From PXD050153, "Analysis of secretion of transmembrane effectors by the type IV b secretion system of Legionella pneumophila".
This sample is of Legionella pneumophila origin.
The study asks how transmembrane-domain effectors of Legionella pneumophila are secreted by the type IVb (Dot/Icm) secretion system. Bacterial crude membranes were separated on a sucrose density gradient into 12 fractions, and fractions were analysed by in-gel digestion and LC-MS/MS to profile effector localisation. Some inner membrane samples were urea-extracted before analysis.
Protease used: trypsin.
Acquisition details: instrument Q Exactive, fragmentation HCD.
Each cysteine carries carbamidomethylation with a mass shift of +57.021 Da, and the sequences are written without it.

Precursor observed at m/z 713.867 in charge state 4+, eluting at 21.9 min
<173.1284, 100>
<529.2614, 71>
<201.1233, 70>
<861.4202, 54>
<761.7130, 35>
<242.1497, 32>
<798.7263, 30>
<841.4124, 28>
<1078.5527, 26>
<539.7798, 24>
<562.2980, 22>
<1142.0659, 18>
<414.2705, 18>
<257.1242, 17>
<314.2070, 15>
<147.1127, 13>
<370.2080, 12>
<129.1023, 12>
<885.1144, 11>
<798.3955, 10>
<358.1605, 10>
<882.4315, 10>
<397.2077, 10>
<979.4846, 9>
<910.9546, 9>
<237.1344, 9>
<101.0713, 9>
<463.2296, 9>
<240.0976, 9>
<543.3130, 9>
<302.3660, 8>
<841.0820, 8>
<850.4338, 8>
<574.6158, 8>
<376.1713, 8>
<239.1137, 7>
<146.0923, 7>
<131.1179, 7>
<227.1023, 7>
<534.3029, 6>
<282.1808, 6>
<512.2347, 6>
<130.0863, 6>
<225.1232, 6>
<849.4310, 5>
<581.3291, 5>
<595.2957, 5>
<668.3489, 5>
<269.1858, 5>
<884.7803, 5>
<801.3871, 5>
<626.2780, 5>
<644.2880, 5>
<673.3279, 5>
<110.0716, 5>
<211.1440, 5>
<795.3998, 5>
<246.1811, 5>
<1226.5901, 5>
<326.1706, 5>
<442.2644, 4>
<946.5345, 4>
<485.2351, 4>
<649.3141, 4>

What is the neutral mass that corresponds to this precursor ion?
Taking the proton mass 1.00728 off the m/z and then multiplying by 4 gives 2851.439 Da.

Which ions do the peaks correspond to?
147.1127: y1 +K
246.1811: y2 +V
414.2705: y4 +PA
543.3130: y5 +E
795.3998: y7 +HD
882.4315: y8 +S
1078.5527: y10 +PV
539.7798: y10++
668.3489: y12++ +KE
861.4202: y16++
574.6158: y16+++
910.9546: y17++ +V
979.4846: y18++ +H
1142.0659: y21++ +PEV
761.7130: y21+++
884.7803: y24+++ +IQQ
201.1233: b2 +SL
314.2070: b3 +I
442.2644: b4 +Q
129.1023: y1-H2O
130.0863: y1-NH3
595.2957: y11-H2O++
173.1284: a2
227.1023: internal PE
237.1344: internal VH
242.1497: internal IQ
257.1242: internal QQ
326.1706: internal PEV
370.2080: internal IQQ
397.2077: internal EPAV
463.2296: internal PEVH
562.2980: internal PEVHV
644.2880: internal PSSDKE
101.0713: immonium Q
110.0716: immonium H
885.1144: y24+++ 13C

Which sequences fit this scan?
SLIQQPEVHVPSSDKEPVSHDEPAVK (99%)